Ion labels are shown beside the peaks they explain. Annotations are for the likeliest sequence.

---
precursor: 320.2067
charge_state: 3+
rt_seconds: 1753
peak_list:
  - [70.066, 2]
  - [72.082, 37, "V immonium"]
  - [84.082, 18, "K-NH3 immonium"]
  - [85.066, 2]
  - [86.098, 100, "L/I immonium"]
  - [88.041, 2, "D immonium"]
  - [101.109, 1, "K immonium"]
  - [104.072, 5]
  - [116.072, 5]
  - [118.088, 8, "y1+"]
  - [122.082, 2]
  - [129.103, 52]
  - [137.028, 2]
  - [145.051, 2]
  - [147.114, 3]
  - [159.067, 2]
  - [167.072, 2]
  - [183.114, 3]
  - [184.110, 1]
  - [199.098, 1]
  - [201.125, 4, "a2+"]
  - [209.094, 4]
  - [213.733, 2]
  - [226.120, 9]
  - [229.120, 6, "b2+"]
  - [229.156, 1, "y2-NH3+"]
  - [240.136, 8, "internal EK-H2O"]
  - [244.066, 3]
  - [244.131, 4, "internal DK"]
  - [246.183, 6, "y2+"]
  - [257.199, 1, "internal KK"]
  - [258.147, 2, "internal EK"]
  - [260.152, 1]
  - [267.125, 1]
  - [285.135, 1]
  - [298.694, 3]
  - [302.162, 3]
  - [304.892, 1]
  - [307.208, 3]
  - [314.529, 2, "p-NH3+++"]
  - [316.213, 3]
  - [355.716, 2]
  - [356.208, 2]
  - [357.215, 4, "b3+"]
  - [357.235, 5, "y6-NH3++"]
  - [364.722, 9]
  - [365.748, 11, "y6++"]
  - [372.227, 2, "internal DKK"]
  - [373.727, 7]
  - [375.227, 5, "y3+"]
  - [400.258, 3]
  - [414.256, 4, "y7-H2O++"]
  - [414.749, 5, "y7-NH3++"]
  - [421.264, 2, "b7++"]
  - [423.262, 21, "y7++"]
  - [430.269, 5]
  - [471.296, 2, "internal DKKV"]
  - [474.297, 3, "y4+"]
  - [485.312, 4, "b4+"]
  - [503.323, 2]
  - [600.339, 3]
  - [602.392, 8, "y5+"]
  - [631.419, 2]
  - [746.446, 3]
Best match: LDKKVEKV
Confidence: fairly confident
Modified residues: none
Chemical formula: C43H79N11O13
Monoisotopic mass: 957.5859 Da
Error: +12.9 ppm
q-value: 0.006
Neutral mass: 957.598 Da

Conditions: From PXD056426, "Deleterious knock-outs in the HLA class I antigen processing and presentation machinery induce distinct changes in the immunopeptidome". The sample material stems from Homo sapiens. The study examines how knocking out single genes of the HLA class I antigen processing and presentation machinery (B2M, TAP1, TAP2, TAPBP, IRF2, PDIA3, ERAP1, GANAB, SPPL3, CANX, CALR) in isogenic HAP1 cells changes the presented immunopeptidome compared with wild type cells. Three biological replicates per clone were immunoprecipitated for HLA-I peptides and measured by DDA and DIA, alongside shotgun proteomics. The sample: strain: HAP1; material: cultured cells; extract: HLA class I immunopeptides (W6/32 immunoprecipitation). The samples were not digested with a protease. Fragmentation: HCD; instrument: Q Exactive HF.